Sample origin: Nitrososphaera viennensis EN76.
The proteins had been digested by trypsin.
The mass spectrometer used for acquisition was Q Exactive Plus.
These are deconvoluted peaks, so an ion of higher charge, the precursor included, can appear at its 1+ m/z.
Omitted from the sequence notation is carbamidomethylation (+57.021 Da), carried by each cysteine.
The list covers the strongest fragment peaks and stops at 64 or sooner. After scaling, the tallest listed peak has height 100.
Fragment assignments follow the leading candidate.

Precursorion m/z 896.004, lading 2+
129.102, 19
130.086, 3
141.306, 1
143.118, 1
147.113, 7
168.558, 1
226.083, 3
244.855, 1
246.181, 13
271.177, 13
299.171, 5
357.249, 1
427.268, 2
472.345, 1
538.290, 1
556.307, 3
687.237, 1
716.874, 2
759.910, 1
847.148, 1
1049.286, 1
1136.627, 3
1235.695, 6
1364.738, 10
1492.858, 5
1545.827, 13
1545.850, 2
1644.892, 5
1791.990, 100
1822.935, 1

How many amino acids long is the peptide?
The peptide is 16 residues long.

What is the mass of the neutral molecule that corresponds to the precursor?
Taking the proton mass 1.00728 off the m/z and then multiplying by 2 gives 1789.993 Da.

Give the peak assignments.
129.102 = y1-H2O, 1545.827 = b14, 246.181 = y2, 271.177 = a4, 1364.738 = y11, 147.113 = y1, 1235.695 = y10, 299.171 = b4, 1644.892 = b15, 556.307 = b6, 1136.627 = y9, 130.086 = y1-NH3, 716.874 = b13++, 427.268 = b5, 472.345 = y4

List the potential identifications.
* AGGIKEVETYRDLIVK	near certain, 99%

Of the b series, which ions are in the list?
b4, b5, b6, b13, b14 and b15.

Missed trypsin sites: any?
The count is 2, after K5 and R11.